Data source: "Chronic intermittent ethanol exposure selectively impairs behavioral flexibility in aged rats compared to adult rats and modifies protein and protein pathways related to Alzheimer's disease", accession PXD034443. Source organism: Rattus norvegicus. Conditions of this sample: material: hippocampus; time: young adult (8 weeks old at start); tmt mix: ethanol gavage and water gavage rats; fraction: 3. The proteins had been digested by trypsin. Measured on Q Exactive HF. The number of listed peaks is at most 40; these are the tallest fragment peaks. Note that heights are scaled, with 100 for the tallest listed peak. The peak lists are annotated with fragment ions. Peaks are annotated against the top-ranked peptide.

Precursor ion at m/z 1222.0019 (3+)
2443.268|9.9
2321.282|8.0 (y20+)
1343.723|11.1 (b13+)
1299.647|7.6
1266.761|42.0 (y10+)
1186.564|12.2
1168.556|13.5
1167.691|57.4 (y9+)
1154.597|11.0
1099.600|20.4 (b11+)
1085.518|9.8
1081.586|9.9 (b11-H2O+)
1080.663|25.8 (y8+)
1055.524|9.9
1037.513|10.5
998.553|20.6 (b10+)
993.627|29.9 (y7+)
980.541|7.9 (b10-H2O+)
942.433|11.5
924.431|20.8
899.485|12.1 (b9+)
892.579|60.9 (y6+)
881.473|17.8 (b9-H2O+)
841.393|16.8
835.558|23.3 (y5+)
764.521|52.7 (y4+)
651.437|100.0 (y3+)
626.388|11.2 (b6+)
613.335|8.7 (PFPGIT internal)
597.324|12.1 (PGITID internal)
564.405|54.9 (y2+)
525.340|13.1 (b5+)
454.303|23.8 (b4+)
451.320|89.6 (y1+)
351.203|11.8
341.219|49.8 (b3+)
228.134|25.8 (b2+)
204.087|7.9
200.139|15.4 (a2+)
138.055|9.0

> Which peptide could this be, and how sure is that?
NILIATGSEVTPFPGITIDEDTIVSSTGALSLK[+304.2071]
Posterior probability: 99%

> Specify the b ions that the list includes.
b2, b3, b4, b5, b6, b9, b10, b11 and b13.

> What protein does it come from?
Dihydrolipoyl dehydrogenase, mitochondrial (Dld, Q6P6R2), residues 178 to 210.

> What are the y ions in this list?
y1, y2, y3, y4, y5, y6, y7, y8, y9, y10 and y20.

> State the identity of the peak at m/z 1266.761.
m/z: 1266.761 | Ion: y10+ | Description: the last 10 residues (VSSTGALSLK), charge 1+